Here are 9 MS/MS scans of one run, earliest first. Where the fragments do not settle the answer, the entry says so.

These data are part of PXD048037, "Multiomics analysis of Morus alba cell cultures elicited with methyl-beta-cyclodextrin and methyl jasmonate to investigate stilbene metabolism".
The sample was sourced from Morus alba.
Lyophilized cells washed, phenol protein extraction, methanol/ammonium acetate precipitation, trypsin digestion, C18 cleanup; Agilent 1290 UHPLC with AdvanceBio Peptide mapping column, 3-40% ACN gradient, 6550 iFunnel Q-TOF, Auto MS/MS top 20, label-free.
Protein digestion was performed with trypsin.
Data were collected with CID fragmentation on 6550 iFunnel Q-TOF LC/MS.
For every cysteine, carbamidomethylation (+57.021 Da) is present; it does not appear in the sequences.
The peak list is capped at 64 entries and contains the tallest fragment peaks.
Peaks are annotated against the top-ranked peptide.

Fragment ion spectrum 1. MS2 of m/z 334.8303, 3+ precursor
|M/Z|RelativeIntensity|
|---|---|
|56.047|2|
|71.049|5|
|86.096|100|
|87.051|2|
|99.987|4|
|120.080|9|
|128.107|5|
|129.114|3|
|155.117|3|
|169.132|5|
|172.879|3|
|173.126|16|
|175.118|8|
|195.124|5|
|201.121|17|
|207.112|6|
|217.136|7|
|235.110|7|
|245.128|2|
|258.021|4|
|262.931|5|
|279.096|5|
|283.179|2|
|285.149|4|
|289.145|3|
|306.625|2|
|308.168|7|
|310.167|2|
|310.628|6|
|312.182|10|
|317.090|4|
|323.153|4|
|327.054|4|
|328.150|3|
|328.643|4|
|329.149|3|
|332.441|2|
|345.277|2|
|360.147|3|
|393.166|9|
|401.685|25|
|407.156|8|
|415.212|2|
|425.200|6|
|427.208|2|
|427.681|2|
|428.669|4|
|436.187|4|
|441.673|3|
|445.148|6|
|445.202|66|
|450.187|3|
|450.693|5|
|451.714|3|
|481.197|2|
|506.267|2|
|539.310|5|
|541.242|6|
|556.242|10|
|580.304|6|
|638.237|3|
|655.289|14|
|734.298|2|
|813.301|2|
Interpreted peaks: 175.118 (y1+ +R); 312.182 (y2+ +H); 427.208 (y3+ +D); 541.242 (y4+ +N); 655.289 (y5+ +N); 328.150 (y5++); 401.685 (y6++ +F); 445.202 (y7++ +S); 201.121 (b2+ +LS); 393.166 (y6-NH3++); 436.187 (y7-H2O++); 173.126 (a2+); 329.149 (precursor-NH3+++); 207.112 (internal SF-CO); 235.110 (internal SF); 86.096 (imm(L/I)); 120.080 (imm(F)); 129.114 (imm(R))
First choice: LSFNNDHR (confidence 0.99)
Matched intensity: 63%
Precursor neutral mass: 1001.469 Da

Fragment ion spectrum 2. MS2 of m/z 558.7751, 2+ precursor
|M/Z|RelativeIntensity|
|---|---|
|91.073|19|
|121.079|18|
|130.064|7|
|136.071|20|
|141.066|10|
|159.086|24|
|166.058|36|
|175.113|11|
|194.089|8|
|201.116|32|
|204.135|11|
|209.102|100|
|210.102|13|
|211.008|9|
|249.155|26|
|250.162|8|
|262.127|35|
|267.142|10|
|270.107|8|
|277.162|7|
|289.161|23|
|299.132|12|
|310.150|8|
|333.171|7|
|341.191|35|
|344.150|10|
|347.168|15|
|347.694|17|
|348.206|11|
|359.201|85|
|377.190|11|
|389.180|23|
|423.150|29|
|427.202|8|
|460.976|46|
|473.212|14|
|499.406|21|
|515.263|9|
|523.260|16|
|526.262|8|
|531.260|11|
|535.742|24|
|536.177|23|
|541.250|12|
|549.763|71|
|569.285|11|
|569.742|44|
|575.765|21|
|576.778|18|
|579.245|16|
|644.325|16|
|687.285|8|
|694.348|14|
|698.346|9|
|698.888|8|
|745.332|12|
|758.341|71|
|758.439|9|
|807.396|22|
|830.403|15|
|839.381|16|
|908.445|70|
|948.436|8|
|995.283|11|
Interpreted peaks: 359.201 (y3+ +PSR); 531.260 (y5+ +GD); 644.325 (y6+ +L); 807.396 (y7+ +Y); 908.445 (y8+ +T); 523.260 (y9++ +H); 209.102 (b2+ +AH); 310.150 (b3+ +T); 473.212 (b4+ +Y); 758.341 (b7+ +LGD); 341.191 (y3-H2O+); 549.763 (precursor-H2O++); 270.107 (internal GDP)
First choice: AHTYLGDPSR (confidence 0.99)
Matched intensity: 39%
Precursor neutral mass: 1115.536 Da

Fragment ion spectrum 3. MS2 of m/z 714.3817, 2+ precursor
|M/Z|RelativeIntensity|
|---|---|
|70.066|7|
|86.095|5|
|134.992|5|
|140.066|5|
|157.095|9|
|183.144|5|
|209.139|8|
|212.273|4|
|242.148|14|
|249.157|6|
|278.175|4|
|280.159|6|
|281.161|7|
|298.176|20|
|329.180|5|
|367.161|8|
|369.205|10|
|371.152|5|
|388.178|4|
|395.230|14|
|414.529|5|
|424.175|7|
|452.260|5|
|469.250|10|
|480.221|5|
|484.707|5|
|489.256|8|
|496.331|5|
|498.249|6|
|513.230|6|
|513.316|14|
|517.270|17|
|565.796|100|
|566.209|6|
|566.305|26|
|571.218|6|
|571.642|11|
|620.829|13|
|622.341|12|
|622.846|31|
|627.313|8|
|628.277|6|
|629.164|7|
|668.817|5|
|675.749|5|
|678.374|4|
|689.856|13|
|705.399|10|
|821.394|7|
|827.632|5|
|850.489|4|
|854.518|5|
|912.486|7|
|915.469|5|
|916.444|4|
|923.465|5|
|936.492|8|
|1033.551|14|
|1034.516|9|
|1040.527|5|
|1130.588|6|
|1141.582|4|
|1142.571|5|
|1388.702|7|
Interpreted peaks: 513.316 (y5+); 936.492 (y9+); 1033.551 (y10+ +P); 517.270 (y10++); 1130.588 (y11+ +P); 565.796 (y11++); 622.341 (y12++ +L); 298.176 (b3+ +SPL); 395.230 (b4+ +P); 915.469 (b9+); 157.095 (a2+); 242.148 (internal AAV); 70.066 (imm(P)); 86.095 (imm(L/I))
First choice: SPLPPPPNDPAAVR (confidence 0.90)
Matched intensity: 40%
Precursor neutral mass: 1426.749 Da

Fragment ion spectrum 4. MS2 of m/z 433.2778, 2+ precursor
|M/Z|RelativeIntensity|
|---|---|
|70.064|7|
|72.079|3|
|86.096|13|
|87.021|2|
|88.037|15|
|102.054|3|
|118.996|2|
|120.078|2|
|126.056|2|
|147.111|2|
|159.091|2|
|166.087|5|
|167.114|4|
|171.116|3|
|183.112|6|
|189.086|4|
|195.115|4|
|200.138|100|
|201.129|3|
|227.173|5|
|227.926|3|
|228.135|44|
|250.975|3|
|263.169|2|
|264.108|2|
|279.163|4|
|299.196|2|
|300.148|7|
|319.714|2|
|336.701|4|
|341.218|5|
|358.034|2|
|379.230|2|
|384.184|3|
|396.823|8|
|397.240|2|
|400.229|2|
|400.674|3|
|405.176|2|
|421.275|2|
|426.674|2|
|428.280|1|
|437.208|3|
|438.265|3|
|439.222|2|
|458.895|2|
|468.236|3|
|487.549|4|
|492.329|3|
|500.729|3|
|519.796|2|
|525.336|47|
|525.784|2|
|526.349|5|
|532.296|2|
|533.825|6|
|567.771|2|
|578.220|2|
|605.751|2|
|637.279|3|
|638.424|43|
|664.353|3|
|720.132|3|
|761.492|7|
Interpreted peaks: 147.111 (y1+ +K); 428.280 (y4+ +PLA); 525.336 (y5+ +P); 263.169 (y5++); 638.424 (y6+ +I); 319.714 (y6++); 228.135 (b2+ +NI); 341.218 (b3+ +I); 438.265 (b4+ +P); 200.138 (a2+); 227.173 (internal II); 379.230 (internal PPLA); 70.064 (imm(P)); 86.096 (imm(L/I))
First choice: NIIPPLAK (confidence 0.80)
Precursor neutral mass: 864.541 Da

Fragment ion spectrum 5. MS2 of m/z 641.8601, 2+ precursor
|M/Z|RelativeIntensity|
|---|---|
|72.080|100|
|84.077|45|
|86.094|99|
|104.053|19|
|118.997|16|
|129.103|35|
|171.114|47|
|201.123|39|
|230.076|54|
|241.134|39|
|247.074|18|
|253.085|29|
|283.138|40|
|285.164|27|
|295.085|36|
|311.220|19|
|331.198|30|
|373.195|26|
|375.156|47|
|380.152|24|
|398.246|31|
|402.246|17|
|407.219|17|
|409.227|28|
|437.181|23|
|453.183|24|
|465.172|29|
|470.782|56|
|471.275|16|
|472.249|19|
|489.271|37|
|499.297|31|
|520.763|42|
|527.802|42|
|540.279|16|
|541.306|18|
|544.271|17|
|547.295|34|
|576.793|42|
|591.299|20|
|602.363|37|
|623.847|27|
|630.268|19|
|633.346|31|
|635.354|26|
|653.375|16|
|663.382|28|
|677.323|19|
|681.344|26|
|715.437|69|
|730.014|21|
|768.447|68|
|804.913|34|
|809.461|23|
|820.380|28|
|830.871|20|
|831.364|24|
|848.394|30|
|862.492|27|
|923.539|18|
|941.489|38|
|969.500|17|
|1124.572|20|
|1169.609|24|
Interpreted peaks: 402.246 (y4+); 489.271 (y5+ +S); 602.363 (y6+ +L); 715.437 (y7+ +I); 470.782 (y9++ +PQ); 499.297 (y10++ +G); 527.802 (y11++ +G); 1169.609 (y12+ +D); 681.344 (b7+); 471.275 (y5-H2O+); 472.249 (y5-NH3+); 923.539 (y9-NH3+); 576.793 (y12-NH3++); 201.123 (a2+); 633.346 (precursor-NH3++); 230.076 (internal DGG); 283.138 (internal GPQ); 72.080 (imm(V)); 86.094 (imm(L/I))
First choice: IDGGPQILSAGVR (confidence 0.99)
Matched intensity: 39%
Precursor neutral mass: 1281.706 Da

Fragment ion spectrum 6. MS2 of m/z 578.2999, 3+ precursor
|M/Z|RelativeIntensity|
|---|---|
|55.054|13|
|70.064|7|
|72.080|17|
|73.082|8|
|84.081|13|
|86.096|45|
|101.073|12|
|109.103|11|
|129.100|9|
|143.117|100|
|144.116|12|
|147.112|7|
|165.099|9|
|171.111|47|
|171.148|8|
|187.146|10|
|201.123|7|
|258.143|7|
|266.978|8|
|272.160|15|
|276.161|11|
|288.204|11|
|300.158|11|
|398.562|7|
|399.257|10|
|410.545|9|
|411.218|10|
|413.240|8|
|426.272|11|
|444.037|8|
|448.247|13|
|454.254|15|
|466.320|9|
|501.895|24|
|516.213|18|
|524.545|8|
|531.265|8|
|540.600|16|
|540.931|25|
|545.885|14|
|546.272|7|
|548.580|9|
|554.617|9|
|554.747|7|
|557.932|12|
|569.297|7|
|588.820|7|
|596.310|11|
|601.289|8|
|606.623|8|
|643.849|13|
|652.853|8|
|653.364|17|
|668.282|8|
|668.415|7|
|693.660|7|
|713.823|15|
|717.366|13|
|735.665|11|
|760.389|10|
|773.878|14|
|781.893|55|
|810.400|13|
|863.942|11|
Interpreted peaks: 147.112 (y1+ +K); 596.310 (y10++); 652.853 (y11++ +L); 717.366 (y12++ +E); 781.893 (y13++ +E); 554.617 (y14+++ +V); 171.111 (b2+ +AV); 300.158 (b3+ +E); 258.143 (y2-H2O+); 643.849 (y11-H2O++); 143.117 (a2+); 272.160 (a3+); 72.080 (imm(V)); 84.081 (imm(K-NH3)); 86.096 (imm(L/I))
First choice: AVEELTEELSKVEEK (confidence 0.90)
Matched intensity: 41%
Precursor neutral mass: 1731.878 Da

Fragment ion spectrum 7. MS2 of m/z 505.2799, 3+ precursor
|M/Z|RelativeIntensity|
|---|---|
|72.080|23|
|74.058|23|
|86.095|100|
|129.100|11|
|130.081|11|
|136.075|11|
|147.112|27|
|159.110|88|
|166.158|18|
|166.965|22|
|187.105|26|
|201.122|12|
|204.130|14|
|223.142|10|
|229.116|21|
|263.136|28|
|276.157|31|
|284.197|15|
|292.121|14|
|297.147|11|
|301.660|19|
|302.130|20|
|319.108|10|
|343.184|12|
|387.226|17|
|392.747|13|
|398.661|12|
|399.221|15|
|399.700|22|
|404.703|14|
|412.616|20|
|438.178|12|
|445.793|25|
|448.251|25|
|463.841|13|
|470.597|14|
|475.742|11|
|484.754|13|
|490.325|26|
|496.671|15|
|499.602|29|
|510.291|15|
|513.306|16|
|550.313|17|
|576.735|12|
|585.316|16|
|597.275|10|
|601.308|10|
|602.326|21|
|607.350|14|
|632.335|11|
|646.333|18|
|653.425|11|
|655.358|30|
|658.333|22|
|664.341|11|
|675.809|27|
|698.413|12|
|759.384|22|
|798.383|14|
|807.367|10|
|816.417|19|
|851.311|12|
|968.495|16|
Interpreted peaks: 147.112 (y1+ +K); 276.157 (y2+ +E); 601.308 (y5+ +PEV); 658.333 (y6+ +G); 759.384 (y7+ +T); 816.417 (y8+ +G); 550.313 (y11++ +LGL); 187.105 (b2+ +SV); 302.130 (b3+ +D); 585.316 (b6+ +ILG); 698.413 (b7+ +L); 129.100 (y1-H2O+); 798.383 (y8-H2O+); 399.700 (y8-H2O++); 968.495 (y10-H2O+); 484.754 (y10-H2O++); 655.358 (y13-H2O++); 510.291 (b5-H2O+); 159.110 (a2+); 499.602 (precursor-NH3+++); 201.122 (internal DI-CO); 229.116 (internal DI); 284.197 (internal ILG); 399.221 (internal DILG); 72.080 (imm(V)); 86.095 (imm(L/I))
First choice: SVDILGLGTGPEVEK (confidence 0.90)
Matched intensity: 52%
Precursor neutral mass: 1512.818 Da

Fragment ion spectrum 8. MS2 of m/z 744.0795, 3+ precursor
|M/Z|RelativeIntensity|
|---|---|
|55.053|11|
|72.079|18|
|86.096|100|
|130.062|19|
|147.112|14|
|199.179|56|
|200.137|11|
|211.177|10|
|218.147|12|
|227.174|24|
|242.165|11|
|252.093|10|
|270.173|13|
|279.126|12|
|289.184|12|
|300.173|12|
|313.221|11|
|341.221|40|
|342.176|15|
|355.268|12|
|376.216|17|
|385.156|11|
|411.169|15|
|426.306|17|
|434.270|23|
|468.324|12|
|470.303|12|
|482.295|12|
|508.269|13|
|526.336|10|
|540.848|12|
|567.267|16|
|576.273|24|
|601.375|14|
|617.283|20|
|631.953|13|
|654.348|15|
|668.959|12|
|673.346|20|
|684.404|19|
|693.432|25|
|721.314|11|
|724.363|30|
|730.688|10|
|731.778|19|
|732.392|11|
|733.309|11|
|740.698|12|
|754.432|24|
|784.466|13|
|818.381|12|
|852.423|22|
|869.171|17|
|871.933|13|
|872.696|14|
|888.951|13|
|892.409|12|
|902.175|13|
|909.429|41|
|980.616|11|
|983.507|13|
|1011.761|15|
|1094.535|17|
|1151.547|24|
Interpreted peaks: 147.112 (y1+ +K); 218.147 (y2+ +A); 289.184 (y3+ +A); 376.216 (y4+ +S); 724.363 (y7+ +ANY); 852.423 (y8+ +Q); 909.429 (y9+ +G); 1094.535 (y11+ +NA); 1151.547 (y12+ +G); 576.273 (y12++); 888.951 (y19++); 227.174 (b2+ +II); 341.221 (b3+ +N); 980.616 (b10+); 200.137 (y2-H2O+); 892.409 (y9-NH3+); 567.267 (y12-H2O++); 617.283 (y13-NH3++); 673.346 (y14-H2O++); 693.432 (b7-H2O+); 199.179 (a2+); 313.221 (a3+); 342.176 (internal VGNA); 72.079 (imm(V)); 86.096 (imm(L/I))
First choice: IINIASVVGLVGNAGQANYSAAK (confidence 0.99)
Matched intensity: 53%
Precursor neutral mass: 2229.217 Da

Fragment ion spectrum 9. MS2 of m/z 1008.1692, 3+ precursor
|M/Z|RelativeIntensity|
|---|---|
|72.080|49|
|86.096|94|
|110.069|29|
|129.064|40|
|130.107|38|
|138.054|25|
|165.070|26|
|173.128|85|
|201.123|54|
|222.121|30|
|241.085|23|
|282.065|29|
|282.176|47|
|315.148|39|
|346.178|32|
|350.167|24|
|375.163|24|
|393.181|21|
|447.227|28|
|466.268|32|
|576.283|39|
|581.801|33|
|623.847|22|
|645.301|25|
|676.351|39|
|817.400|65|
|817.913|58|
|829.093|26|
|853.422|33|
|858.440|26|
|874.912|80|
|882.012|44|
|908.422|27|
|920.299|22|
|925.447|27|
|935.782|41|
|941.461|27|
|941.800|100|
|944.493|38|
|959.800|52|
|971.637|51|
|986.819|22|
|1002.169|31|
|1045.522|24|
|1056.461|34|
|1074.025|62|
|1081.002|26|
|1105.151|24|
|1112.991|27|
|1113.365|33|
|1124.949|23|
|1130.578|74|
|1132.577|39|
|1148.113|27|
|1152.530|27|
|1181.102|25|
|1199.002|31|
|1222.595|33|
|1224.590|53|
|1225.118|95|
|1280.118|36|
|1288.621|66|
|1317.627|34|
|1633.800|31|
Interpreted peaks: 576.283 (y9++); 1222.595 (y10+ +A); 1633.800 (y14+); 817.400 (y14++); 874.912 (y15++ +D); 1045.522 (y18++ +DLI); 1074.025 (y19++ +G); 1130.578 (y20++ +I); 1181.102 (y21++ +T); 1224.590 (y22++ +S); 1288.621 (y23++ +Q); 941.461 (y25+++ +VM(+15.99)); 201.123 (b2+ +TV); 447.227 (b4+ +VM(+15.99)); 1280.118 (y23-NH3++); 282.176 (b3-H2O+); 645.301 (b6-NH3+); 858.440 (b8-H2O+); 173.128 (a2+); 1002.169 (precursor-H2O+++); 129.064 (internal AG); 346.178 (internal VVM(+15.99)); 72.080 (imm(V)); 86.096 (imm(L/I))
First choice: TVVM(+15.99)QSTIGDLIDPAGWAEWDKDFALK (confidence 0.90)
Matched intensity: 45%
Precursor neutral mass: 3021.486 Da